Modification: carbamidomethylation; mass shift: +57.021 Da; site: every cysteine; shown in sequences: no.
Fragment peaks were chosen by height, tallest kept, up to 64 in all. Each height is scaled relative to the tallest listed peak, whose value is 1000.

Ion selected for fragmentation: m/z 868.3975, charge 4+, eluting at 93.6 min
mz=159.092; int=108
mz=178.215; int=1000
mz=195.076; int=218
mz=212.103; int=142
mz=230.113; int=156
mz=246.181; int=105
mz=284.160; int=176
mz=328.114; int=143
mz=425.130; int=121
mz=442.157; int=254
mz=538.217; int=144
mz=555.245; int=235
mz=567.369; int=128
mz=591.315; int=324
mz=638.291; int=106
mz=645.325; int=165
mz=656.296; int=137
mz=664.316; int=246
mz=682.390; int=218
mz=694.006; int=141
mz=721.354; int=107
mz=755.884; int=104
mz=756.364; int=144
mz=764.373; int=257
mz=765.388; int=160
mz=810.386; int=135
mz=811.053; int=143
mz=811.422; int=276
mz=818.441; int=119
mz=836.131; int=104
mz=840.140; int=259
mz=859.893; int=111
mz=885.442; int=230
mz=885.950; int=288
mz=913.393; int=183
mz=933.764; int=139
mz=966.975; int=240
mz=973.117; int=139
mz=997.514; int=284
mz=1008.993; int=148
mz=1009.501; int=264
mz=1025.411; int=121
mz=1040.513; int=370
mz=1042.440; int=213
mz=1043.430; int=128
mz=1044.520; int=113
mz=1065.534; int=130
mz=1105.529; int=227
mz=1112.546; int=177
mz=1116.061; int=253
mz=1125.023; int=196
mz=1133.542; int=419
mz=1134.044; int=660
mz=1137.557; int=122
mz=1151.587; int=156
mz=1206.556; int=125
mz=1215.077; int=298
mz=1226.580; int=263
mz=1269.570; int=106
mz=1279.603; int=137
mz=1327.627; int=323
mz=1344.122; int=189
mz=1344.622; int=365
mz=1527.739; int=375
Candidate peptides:
* NPDDITQEEYGEFYK[GG]SLTNDWEDHLAVK - 99%
Formula: C153H220N38O55; Bond coverage: 20 of 27; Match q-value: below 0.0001; Taxon: Homo sapiens; Neutral mass: 3469.561 Da; Stretches of unproven order: N1-P2, G11-E12, S16-L17, H24-A26, V27-K28
Peak annotations: y2 = 246.18 | y5 = 567.37 | y6 = 682.39 | y7 = 811.42 | y8 = 997.51 | y9 = 1112.55 | y10 = 1226.58 | y11 = 1327.63 | y11++ = 664.32 | y13 = 1527.74 | y13++ = 764.37 | y14++ = 885.44 | y15++ = 966.98 | y16++ = 1040.51 | y16+++ = 694.01 | y18++ = 1133.54 | y19++ = 1215.08 | y19+++ = 810.39 | y20++ = 1279.60 | y21++ = 1344.12 | b2 = 212.10 | b4 = 442.16 | b5 = 555.25 | b6 = 656.30 | b8 = 913.39 | b9 = 1042.44 | y18-NH3++ = 1125.02 | y19-NH3++ = 1206.56 | b2-NH3 = 195.08 | b4-NH3 = 425.13 | b5-NH3 = 538.22 | b6-H2O = 638.29 | b9-NH3 = 1025.41 | internal-TQ = 230.11 | internal-PDD = 328.11 | Imm-W = 159.09 | y14++ M+1 = 885.95 | y18++ M+1 = 1134.04 | y21++ M+1 = 1344.62

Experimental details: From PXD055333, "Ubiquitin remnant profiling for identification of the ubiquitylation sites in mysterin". Species sampled: Homo sapiens. Recorded for this sample: strain: HEK293T; material: cells; genotype: mysterin RING finger mutant (H4014N) overexpression; extract: K-ε-GG ubiquitin remnant peptide enrichment. Proteins were subjected to digestion with trypsin. Spectra from Orbitrap Fusion Lumos, fragmentation method HCD.